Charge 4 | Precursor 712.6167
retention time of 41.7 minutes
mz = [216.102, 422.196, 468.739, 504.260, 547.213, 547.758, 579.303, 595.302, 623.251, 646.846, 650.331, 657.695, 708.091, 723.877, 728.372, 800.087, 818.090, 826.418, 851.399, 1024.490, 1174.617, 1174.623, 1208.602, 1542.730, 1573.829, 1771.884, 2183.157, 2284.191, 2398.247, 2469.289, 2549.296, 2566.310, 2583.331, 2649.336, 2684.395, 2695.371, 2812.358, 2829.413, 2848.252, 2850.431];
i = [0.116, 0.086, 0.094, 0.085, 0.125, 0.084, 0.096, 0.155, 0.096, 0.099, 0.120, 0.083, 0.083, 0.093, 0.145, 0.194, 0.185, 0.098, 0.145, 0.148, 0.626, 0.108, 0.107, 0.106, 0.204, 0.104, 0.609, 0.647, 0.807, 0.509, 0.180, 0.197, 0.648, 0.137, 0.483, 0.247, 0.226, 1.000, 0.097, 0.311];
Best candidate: YTNANTPDRLQQASLPLLSNTNC[+57.0215]KK (prob. 90%)
Mods: carbamidomethylation on C23 | Elemental formula: C120H199N37O41S | Calculated mass: 2846.4345 Da | Precursor mass error: +1.1 ppm | Share of listed intensity explained: 52% | Precursor neutral mass: 2846.438 Da | Residues whose order the peaks leave open: P7-D8, R9-Q11, Q12-L15, P16-L18, S19-N20, T21-K25
Identified fragments: b5-NH3+ 547.213; y10-NH3++ 579.303; y5+ 650.331; y17+++ 657.695; y21+++ 800.087; y7+ 851.399; y10+ 1174.623; b14-H2O+ 1542.730; y14+ 1573.829; y19+ 2183.157; y20+ 2284.191; y21+ 2398.247; y22+ 2469.289; y23-NH3+ 2566.310; y23+ 2583.331; y24+ 2684.395

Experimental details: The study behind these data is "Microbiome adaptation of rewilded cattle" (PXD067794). organism=Bos taurus. Recorded for this sample: material: feces; setting: rewilded free-ranging herd, forest and coastal foraging; extract: microbial cell protein, in-gel tryptic digest. The protease here was trypsin. Analysis was carried out on timsTOF Pro.